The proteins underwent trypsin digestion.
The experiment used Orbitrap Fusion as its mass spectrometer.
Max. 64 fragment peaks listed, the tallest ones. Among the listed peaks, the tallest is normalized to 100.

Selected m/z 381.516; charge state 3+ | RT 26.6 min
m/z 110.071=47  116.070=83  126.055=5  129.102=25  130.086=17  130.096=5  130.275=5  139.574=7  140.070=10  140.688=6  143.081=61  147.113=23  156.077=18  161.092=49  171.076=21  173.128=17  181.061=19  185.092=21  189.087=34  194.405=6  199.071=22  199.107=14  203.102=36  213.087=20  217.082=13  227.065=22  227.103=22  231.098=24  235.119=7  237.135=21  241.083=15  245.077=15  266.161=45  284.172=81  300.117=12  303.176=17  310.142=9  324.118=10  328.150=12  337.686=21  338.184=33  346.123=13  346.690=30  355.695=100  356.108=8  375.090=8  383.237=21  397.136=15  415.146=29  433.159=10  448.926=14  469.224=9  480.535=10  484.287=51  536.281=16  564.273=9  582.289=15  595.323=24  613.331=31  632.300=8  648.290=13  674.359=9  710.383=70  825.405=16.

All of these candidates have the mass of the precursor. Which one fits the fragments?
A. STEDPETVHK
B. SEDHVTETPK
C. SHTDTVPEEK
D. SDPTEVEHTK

A
In terms of matched b and y ions, the counts are 10 for A, 4 for B, 2 for C and 3 for D.

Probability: 0.99
Ion assignments:
imm(H)	110.071
y1-H2O	129.102
y1-NH3	130.086
y1	147.113
a2	161.092
b2-H2O	171.076
int. DP-CO	185.092
b2	189.087
int. PE-CO	199.107
int. TE-CO	203.102
int. DP	213.087
int. ED-CO	217.082
int. ED-H2O	227.065
int. PE	227.103
int. TE	231.098
int. VH	237.135
int. ED	245.077
y2-H2O	266.161
y2	284.172
b3-H2O	300.117
int. PET-H2O	310.142
int. PET	328.150
int. TVH	338.184
int. TED	346.123
y6-H2O++	346.690
y6++	355.695
y3	383.237
b4-H2O	415.146
b4	433.159
y4	484.287
y5-H2O	595.323
y5	613.331
y6	710.383
y7	825.405